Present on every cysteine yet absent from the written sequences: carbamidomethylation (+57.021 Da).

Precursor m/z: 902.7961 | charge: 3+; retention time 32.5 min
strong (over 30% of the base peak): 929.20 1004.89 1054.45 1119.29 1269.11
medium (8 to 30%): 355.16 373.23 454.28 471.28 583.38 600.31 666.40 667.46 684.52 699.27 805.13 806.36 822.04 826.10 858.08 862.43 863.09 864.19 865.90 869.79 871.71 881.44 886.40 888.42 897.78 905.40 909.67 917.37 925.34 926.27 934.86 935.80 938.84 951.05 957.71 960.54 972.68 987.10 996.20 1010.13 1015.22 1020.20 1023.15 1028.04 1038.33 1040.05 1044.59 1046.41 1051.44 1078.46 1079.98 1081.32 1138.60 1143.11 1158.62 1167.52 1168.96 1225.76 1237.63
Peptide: VASNVEVGTQLGWKVGGN(+0.98)GADYALATK, 85%
Mass error: +0.2 ppm
Precursor neutral mass: 2705.366 Da
Interpreted peaks:
  355.16 b4-NH3
  454.28 b5-NH3
  471.28 b5
  583.38 b6-NH3
  600.31 b6
  666.40 y6
  699.27 b7
  909.67 y9
  1004.89 y20++
  1054.45 y21++
  1138.60 y12
  1237.63 y13
  1269.11 y25++

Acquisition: Organism of origin: Caenorhabditis elegans. Recorded for this sample: strain: N2; genotype: wild type; material: whole worms; time: young adult; extract: amyloid enrichment (water-recovered, NaCl-precipitated insoluble fraction). The digest was prepared with trypsin. The instrument was Orbitrap Fusion Lumos, and the fragmentation method was HCD. Fragment m/z values are accurate only to about 0.5.